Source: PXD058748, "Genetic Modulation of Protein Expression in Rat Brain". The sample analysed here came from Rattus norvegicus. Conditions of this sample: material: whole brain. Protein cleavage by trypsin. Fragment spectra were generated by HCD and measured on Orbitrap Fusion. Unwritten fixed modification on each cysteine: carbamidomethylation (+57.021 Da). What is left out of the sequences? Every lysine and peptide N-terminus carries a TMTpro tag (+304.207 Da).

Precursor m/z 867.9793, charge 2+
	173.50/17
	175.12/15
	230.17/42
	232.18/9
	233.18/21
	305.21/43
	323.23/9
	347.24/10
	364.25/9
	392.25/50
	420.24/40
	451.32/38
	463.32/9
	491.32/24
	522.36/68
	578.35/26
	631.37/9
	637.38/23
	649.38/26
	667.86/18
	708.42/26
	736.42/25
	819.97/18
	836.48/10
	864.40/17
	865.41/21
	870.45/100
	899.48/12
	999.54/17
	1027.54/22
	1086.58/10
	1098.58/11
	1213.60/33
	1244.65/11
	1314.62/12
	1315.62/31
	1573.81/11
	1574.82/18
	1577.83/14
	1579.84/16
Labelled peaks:
| m/z | ion |
|---|---|
| 451.32 | y(1) |
| 522.36 | y(2) |
| 637.38 | y(3) |
| 708.42 | y(4) |
| 836.48 | y(5) |
| 999.54 | y(6) |
| 1086.58 | y(7) |
| 1244.65 | y(9) |
| 392.25 | b(1) |
| 491.32 | b(2) |
| 578.35 | b(3) |
| 649.38 | b(4) |
| 736.42 | b(5) |
| 899.48 | b(6) |
| 1027.54 | b(7) |
| 1098.58 | b(8) |
| 1213.60 | b(9) |
| 631.37 | b(4)-H2O |
| 364.25 | a(1) |
| 463.32 | a(2) |
| 305.21 | whole tag |
Candidate: SVSASYQADAK
Chance of being right: 99%
PTMs: only the fixed ones | Calculated mass: 1733.9445 Da | Precursor error: -0.3 ppm | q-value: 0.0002 | Precursor neutral mass: 1733.944 Da | Order not fixed by the main ion series: none